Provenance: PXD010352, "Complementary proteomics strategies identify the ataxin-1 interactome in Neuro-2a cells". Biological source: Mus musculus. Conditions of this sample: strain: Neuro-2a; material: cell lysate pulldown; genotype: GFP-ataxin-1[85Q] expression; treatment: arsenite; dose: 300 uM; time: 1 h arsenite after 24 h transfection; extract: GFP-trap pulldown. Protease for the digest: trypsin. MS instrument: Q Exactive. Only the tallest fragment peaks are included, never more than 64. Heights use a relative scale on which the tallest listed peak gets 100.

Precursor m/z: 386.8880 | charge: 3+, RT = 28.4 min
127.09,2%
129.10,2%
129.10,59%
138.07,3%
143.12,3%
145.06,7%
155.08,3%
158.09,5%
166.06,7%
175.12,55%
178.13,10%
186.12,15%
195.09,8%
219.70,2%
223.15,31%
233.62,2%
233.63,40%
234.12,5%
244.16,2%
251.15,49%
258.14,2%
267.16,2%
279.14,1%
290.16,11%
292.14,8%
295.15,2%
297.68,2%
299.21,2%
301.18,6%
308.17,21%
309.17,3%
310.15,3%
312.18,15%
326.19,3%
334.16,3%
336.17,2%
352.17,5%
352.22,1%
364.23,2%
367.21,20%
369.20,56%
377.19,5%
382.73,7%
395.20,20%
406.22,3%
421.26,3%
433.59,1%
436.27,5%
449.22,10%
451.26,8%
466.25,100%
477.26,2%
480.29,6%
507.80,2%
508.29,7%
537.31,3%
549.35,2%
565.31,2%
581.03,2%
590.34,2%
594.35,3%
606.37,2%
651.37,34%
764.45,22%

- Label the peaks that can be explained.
  175.12 y1 +R, 312.18 y2 +H, 369.20 y3 +G, 466.25 y4 +P, 233.63 y4(2+), 594.35 y5 +K, 297.68 y5(2+), 651.37 y6 +G, 326.19 y6(2+), 764.45 y7 +L, 382.73 y7(2+), 451.26 y8(2+) +H, 301.18 y8(3+), 507.80 y9(2+) +L, 145.06 b2 +SG, 258.14 b3 +L, 395.20 b4 +H, 508.29 b5 +L, 565.31 b6 +G, 158.09 y1-NH3, 295.15 y2-NH3, 352.17 y3-NH3, 449.22 y4-NH3, 377.19 b4-H2O, 367.21 a4, 480.29 a5, 537.31 a6, 127.09 int. PG-CO, 155.08 int. PG, 186.12 int. GK, 195.09 int. GH, 223.15 int. LH-CO, 251.15 int. LH, 292.14 int. PGH, 299.21 int. LGK, 308.17 int. GLH, 364.23 int. LHL, 421.26 int. GLHL, 436.27 int. HLGK

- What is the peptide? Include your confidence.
  SGLHLGKPGHR
Posterior probability: 0.99
Alternative assignments: none in contention